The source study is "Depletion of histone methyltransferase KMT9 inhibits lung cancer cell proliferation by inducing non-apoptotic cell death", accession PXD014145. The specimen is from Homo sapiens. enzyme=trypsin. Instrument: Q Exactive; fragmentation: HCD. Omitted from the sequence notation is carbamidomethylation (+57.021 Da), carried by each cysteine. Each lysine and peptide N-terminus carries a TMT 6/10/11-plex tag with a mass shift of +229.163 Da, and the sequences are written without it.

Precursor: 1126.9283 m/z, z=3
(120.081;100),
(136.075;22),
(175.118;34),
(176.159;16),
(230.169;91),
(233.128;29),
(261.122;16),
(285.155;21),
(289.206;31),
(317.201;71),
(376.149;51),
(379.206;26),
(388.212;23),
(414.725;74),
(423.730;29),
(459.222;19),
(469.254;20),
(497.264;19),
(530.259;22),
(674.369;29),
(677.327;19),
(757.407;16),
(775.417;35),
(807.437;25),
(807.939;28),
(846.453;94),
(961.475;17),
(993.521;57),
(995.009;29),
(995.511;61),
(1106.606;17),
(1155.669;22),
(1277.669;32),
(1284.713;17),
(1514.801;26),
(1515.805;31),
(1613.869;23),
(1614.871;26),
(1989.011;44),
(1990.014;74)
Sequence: SPPYTAFLGNLPYDVTEESIKEFFR
Probability: 99%
PTMs: only the fixed ones
Elemental formula: C153[13C]8H238N32[15N]2O45
Precursor error: +1.2 ppm
Backbone bonds with an ion: 14 of 24
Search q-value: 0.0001
Taxon: Homo sapiens
Neutral mass: 3377.763 Da
Ions assigned: 120.081 imm F, 846.453 b6, 230.169 tag ion, 1990.014 y14 M+1, 317.201 b1, 995.511 y14++ M+1, 993.521 b7, 376.149 int. PYD, 1989.011 y14, 775.417 b5, 175.118 y1, 1277.669 b10, 289.206 a1, 1515.805 y10 M+1, 233.128 int. PY-CO, 674.369 b4, 995.009 y14++, 807.939 y11++ M+1, 1614.871 y11 M+1, 1514.801 y10, 807.437 y11++, 1613.869 y11, 530.259 int. PPYTA, 136.075 imm Y, 1155.669 y7, 285.155 int. LGN, 469.254 y3, 459.222 int. PPYT, 677.327 int. PPYTAF, 1284.713 y8, 1106.606 b8, 757.407 b5-H2O, 261.122 int. PY